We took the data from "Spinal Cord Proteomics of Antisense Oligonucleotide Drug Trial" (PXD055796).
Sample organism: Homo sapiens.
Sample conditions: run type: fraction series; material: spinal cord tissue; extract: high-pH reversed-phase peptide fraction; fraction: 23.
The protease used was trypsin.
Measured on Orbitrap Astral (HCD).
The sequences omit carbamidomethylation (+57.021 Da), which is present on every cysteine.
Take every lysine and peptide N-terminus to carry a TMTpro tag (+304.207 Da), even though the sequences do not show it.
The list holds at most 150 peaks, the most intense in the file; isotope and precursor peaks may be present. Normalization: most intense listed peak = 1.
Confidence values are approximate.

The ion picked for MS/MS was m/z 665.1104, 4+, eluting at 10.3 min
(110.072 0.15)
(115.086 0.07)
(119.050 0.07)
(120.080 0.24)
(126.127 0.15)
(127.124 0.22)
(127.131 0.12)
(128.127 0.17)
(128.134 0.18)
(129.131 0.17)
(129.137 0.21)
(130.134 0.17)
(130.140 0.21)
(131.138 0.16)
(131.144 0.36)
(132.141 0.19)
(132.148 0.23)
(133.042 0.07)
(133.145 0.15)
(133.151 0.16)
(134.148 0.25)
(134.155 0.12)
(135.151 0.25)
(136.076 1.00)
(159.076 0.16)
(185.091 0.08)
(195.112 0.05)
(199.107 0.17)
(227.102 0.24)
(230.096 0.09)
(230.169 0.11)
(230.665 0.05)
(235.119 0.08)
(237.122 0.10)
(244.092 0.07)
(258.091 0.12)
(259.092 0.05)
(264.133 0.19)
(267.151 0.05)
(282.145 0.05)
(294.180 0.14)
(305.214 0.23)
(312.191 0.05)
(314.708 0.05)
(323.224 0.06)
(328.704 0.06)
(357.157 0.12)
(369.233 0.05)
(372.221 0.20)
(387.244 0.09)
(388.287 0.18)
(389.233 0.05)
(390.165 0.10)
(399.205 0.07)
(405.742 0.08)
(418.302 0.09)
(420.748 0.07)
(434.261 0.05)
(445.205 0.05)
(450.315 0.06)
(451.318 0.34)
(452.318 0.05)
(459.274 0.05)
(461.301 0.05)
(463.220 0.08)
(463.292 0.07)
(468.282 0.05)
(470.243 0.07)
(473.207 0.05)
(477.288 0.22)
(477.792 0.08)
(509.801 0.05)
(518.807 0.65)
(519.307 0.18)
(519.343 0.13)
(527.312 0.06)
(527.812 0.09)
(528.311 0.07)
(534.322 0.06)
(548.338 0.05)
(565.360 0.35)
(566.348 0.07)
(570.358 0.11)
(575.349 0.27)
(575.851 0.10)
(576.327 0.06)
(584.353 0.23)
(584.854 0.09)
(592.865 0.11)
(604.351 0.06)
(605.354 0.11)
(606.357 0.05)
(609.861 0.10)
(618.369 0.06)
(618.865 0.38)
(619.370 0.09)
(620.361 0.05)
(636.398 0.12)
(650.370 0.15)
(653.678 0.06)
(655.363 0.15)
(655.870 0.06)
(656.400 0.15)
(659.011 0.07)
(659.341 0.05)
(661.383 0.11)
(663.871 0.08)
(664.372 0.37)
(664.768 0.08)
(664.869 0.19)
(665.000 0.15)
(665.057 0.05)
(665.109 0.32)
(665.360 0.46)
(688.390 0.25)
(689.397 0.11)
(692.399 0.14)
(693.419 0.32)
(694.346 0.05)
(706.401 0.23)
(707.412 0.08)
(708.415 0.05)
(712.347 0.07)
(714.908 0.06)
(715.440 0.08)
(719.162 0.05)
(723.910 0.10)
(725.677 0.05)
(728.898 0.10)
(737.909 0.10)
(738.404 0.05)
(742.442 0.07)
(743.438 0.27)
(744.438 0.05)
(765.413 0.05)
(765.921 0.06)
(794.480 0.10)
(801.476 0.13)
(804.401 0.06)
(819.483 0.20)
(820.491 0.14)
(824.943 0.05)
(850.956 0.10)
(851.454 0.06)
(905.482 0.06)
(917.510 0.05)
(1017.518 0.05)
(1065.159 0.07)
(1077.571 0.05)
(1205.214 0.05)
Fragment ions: 451.318 is y(1) +K | 565.360 is y(2) +N | 636.398 is y(3) +A | 693.419 is y(4) +G | 418.302 is b(1) +I | 519.343 is b(2) +T | 656.400 is b(3) +H | 328.704 is b(3)++ | 743.438 is b(4) +S | 372.221 is b(4)++ | 420.748 is b(5)++ +P | 477.288 is b(6)++ +L | 527.812 is b(7)++ +T | 584.353 is b(8)++ +I | 737.909 is b(10)++ +CF | 850.956 is b(12)++ +PE | 548.338 is y(2)-NH3 | 468.282 is b(6)-H2O++ | 518.807 is b(7)-H2O++ | 575.349 is b(8)-H2O++ | 655.363 is b(9)-H2O++ | 728.898 is b(10)-H2O++ | 715.440 is a(4) | 665.109 is precursor++++ | 159.076 is int TG | 185.091 is int SP | 199.107 is int PE-CO | 227.102 is int PE | 294.180 is int PLT-H2O | 312.191 is int PLT | 390.165 is int PEY | 110.072 is imm H | 120.080 is imm F | 133.042 is imm C(cam) | 136.076 is imm Y | 305.214 is tag ion | 126.127 is reporter ion | 127.124 is reporter ion | 127.131 is reporter ion | 128.127 is reporter ion | 128.134 is reporter ion | 129.131 is reporter ion | 129.137 is reporter ion | 130.134 is reporter ion | 130.140 is reporter ion | 131.138 is reporter ion | 131.144 is reporter ion | 132.141 is reporter ion | 132.148 is reporter ion | 133.145 is reporter ion | 133.151 is reporter ion | 134.148 is reporter ion | 134.155 is reporter ion | 135.151 is reporter ion | 452.318 is y(1) iso1 | 477.792 is b(6)++ iso1 | 519.307 is b(7)-H2O++ iso1 | 528.311 is b(7)++ iso1 | 575.851 is b(8)-H2O++ iso1 | 584.854 is b(8)++ iso1 | 655.870 is b(9)-H2O++ iso1 | 665.360 is precursor++++ iso1 | 738.404 is b(10)++ iso1 | 744.438 is b(4) iso1 | 851.454 is b(12)++ iso1
Suggested sequence: ITHSPLTICFPEYTGANK
Confidence: secure, 99%
Formula: C108[13C]14H191N25[15N]4O34S
Theoretical neutral mass: 2656.4180 Da
Precursor error: -2.1 ppm
Intensity explained: 61%
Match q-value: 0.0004
From protein: Guanine nucleotide-binding protein G(i) subunit alpha-2 (GNAI2, P04899)
Taxon: Homo sapiens
Observed mass: 2656.412 Da